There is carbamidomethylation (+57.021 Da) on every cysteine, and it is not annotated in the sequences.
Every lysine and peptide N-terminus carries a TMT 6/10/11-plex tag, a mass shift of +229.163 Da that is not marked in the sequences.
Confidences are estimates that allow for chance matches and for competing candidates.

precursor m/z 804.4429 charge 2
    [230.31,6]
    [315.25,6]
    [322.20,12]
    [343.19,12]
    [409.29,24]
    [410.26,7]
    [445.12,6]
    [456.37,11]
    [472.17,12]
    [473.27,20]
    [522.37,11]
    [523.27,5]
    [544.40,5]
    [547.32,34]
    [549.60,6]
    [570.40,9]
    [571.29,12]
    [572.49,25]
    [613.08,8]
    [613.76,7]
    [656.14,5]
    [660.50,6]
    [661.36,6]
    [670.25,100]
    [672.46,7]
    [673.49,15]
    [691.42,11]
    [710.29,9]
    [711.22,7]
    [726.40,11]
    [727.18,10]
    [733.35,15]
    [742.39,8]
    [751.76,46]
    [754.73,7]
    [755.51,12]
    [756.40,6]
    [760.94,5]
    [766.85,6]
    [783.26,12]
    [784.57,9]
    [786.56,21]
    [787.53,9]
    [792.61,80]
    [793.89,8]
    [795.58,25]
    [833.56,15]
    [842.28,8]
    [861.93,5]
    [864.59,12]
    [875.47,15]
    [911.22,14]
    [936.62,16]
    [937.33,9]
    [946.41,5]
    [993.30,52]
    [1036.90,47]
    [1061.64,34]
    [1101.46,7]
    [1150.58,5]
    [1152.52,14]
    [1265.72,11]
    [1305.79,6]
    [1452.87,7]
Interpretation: LINYAAADLMQR
Chance of being right: 99%
Not ruled out: none
Calculated mass: 1606.8704 Da
Precursor error: +0.5 ppm
Matched intensity: 22%
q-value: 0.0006
From protein: RING-type E3 ubiquitin transferase (PAPYR_300, A0ABQ8UZ66)
Order not fixed by the main ion series: Y4-A7, L9-M10, Q11-R12
Marked peaks: a1 (315.25); b1 (343.19); b2 (456.37); y4 (547.32); b3 (570.40); y6 or b4 (733.35); b5-18 (786.56); p-18^2 (795.58); b6 or y8 (875.47); b7 (946.41); b8 (1061.64); y10 (1152.52); y11 (1265.72); b10 (1305.79)

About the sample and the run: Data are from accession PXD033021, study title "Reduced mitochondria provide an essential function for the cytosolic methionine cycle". The analysed material came from Paratrimastix pyriformis. Sample conditions: material: cells; tmt channels: differential centrifugation subcellular fractions (LOPIT). Digest: trypsin. Peptides were fragmented with CID and the spectra were recorded on Orbitrap Fusion. Low-resolution MS/MS; allow 0.5 m/z on fragment masses.